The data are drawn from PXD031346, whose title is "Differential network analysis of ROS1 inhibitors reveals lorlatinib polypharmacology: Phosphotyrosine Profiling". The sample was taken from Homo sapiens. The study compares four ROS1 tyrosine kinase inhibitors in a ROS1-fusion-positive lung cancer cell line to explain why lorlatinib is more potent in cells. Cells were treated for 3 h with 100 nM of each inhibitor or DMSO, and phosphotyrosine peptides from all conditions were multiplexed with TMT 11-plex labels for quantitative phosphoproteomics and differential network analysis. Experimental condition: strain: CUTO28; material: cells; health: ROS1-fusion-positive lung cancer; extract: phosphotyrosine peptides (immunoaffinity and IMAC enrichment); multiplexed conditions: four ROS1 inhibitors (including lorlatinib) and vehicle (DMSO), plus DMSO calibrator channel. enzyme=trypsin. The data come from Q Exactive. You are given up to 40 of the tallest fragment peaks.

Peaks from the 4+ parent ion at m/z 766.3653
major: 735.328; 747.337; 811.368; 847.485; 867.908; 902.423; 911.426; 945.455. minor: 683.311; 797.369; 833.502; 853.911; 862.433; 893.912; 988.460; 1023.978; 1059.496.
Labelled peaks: 735.328 y7; 945.455 y9; 833.502 b3; 683.311 b6++; 747.337 b7++; 811.368 b8++; 867.908 b9++; 911.426 b10++; 988.460 b12++; 1023.978 b13++; 1059.496 b14++; 847.485 y9-H3PO4; 902.423 b10-H2O++
Match: [TMT6plex]-MK[TMT6plex]DC[Carbamidomethyl]EY[Phospho]QQISPGAAPLPAS[Phospho]PGAR
Assignment confidence: 90%
PTMs: a TMT 6/10/11-plex tag on the N-terminus, a TMT 6/10/11-plex tag on K2, carbamidomethylation on C4, phosphorylation on Y6 and phosphorylation on S19
Elemental formula: C120[13C]8H208N32[15N]2O44P2S2
Theoretical neutral mass: 3061.4209 Da
Mass error: +3.6 ppm
Matched intensity: 91%
Cleavages seen: 10 of 22
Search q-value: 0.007
Source protein: Palmitoyltransferase ZDHHC18 (ZDHHC18, Q9NUE0)
Observed mass: 3061.432 Da
Order not fixed by the main ion series: M1-D3, C4-Y6, P11-G12, P15-L16, P17-R23